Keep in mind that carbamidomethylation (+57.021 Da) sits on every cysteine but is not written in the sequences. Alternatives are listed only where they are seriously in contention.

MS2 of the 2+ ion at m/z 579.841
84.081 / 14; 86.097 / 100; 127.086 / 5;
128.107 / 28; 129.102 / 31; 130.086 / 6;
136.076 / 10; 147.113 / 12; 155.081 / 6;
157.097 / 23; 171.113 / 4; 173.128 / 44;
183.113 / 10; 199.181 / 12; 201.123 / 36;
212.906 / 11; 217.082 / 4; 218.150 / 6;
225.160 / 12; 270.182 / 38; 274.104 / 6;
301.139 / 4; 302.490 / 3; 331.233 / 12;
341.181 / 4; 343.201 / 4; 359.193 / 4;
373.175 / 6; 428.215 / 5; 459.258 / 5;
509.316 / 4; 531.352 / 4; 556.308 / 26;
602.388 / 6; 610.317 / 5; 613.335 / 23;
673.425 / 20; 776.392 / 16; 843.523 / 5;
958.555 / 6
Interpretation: VTDGIAATVLAK (prob. 99%)
Mods: none; Chemical formula: C51H91N13O17; Calculated mass: 1157.6656 Da; Explained intensity: 58%; Cleavages seen: 9 of 11; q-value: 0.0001; Order not shown by the fragments: V1-T2, T8-V9
Peak identities: imm. K-17 (84.081), imm. L/I (86.097), y1-18 (129.102), y1-17 (130.086), y1 (147.113), internal-GI (171.113), a2 (173.128), b2-18 (183.113), b2 (201.123), internal-TD (217.082), y2 (218.150), internal-TDG (274.104), y3 (331.233), internal-AATV (343.201), b4 (373.175), y5 (531.352), y6 (602.388), b7-18 (610.317), y7 (673.425), y9 (843.523), y10 (958.555)

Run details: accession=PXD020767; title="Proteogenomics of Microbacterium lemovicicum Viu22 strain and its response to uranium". In terms of species, the sample is from Microbacterium sp. LEw-1055. Recorded for this sample: strain: Viu22. Peptides were generated by digestion with trypsin. Instrument for these spectra: Q Exactive HF.